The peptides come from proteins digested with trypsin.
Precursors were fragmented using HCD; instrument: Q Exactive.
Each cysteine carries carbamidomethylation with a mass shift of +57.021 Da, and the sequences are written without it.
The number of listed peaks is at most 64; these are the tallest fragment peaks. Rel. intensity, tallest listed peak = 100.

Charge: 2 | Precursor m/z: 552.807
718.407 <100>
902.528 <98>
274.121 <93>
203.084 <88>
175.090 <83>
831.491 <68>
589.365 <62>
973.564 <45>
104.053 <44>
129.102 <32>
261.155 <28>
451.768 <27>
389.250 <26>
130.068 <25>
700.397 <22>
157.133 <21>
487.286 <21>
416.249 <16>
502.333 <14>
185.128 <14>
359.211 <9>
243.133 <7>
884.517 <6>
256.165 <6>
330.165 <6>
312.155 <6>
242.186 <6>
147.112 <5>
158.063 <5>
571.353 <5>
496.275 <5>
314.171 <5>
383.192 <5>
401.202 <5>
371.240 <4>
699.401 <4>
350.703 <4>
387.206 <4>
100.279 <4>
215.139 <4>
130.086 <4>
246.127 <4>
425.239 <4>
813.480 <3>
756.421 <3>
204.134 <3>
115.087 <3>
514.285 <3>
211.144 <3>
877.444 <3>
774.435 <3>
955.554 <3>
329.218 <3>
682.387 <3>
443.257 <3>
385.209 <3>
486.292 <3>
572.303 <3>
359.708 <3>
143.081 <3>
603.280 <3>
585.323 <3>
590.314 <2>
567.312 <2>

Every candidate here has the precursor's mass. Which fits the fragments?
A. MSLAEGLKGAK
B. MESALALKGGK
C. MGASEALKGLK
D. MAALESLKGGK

Best fit: D
How many b and y ions match? 3 for A, 8 for B, 3 for C and 18 for D.

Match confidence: 0.99
Fragment matches: 104.053 immonium M, 115.087 internal AA-CO, 129.102 y1-H2O, 130.086 y1-NH3, 143.081 internal AA, 147.112 y1, 157.133 internal AL-CO, 175.090 a2, 185.128 internal AL, 203.084 b2, 204.134 y2, 215.139 internal LE-CO, 242.186 internal LK, 243.133 internal LE, 246.127 a3, 256.165 internal AAL, 261.155 y3, 274.121 b3, 312.155 internal LES-H2O, 314.171 internal ALE, 329.218 internal SLK, 330.165 internal LES, 350.703 y7-H2O++, 359.211 a4, 359.708 y7++, 371.240 y4-H2O, 385.209 internal AALE, 387.206 b4, 389.250 y4, 401.202 internal ALES, 416.249 y8++, 443.257 y9-NH3++, 451.768 y9++, 487.286 y10++, 502.333 y5, 571.353 y6-H2O, 589.365 y6, 603.280 b6, 700.397 y7-H2O, 718.407 y7, 813.480 y8-H2O, 831.491 y8, 884.517 y9-H2O, 902.528 y9, 955.554 y10-H2O, 973.564 y10